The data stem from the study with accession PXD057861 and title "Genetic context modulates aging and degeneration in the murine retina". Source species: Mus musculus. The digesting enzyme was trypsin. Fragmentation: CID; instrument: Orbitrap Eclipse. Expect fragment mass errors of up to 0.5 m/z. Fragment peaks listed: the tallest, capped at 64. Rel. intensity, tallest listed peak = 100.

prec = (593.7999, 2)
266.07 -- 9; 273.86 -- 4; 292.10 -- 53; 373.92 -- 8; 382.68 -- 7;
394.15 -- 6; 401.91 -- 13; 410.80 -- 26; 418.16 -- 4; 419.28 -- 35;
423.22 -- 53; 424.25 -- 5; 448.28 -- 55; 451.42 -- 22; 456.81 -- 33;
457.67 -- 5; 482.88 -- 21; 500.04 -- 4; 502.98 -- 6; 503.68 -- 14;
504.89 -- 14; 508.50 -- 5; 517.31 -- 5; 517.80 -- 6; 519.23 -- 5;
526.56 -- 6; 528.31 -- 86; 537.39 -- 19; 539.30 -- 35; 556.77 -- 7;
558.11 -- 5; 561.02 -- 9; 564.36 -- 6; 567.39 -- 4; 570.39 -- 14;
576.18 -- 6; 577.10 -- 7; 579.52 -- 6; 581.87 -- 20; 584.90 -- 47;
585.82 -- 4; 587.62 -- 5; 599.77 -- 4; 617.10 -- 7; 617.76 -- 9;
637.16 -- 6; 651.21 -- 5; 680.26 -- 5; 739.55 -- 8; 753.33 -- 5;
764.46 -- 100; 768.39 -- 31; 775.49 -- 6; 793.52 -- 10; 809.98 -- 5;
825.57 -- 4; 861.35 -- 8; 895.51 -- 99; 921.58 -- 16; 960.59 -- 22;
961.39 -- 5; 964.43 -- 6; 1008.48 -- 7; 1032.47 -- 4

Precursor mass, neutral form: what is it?
Using (m/z − 1.00728) × 2, the mass is 1185.585 Da.

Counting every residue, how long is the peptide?
It has 7 residues.

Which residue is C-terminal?
L/I (leucine or isoleucine).

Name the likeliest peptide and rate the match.
(tmtpro)-NPTFMC(cam)L
Est. probability: 0.90

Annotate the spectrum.
y2: 292.10
b1: 419.28
y3: 423.22
y3 isotope: 424.25
y4: 570.39
prec-H2O++: 584.90
b4: 764.46
y6: 768.39
b5: 895.51

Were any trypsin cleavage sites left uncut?
None present.